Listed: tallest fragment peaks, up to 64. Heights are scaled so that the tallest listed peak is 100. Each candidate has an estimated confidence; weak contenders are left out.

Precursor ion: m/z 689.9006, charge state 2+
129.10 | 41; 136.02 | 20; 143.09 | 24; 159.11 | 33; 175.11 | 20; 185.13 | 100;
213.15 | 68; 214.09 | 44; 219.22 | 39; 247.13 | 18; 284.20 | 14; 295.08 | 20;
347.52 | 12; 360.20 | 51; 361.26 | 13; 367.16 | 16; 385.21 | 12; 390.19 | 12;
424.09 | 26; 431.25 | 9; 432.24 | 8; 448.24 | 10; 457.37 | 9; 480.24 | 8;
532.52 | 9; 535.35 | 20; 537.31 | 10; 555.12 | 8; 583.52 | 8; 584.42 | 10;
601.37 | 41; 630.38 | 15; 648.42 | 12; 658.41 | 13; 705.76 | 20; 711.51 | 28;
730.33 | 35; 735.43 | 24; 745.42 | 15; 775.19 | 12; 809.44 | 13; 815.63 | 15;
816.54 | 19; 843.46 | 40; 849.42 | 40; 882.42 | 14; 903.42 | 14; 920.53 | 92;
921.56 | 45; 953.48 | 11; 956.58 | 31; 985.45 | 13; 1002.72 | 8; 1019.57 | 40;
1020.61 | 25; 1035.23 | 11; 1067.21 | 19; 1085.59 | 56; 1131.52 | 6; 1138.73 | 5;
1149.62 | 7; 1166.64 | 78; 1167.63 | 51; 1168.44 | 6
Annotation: {"y4": 448.24, "y5": 535.35, "y6": 648.42, "y7": 735.43, "y8": 849.42, "y9": 920.53, "y10": 1019.57, "y11": 1166.64, "b2": 213.15, "b3": 360.20, "y1-H2O": 129.10, "y6-H2O": 630.38, "y11-NH3": 1149.62, "a2": 185.13, "a4 or y4-NH3": 431.25, "b3 M+1": 361.26, "y9 M+1": 921.56, "y10 M+1": 1020.61, "y11 M+1": 1167.63}
Putative peptide: VIFVANSLSTLSK [secure]
Elemental formula: C63H107N15O19 | Monoisotopic mass: 1377.7868 Da | Precursor mass error: -0.1 ppm | Cleavages seen: 8 of 12 | Source protein: DENN domain-containing protein 2C (Dennd2c, Q6P9P8) | Organism: Mus musculus | Measured neutral mass: 1377.787 Da | Order taken from the database: V1-I2, T10-K13

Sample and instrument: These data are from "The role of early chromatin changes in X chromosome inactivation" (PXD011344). Sample source (organism): Mus musculus. Protein cleavage by trypsin. For these measurements the instrument was Orbitrap Fusion and fragmentation was done by HCD. Fragment tolerance: 0.5 m/z.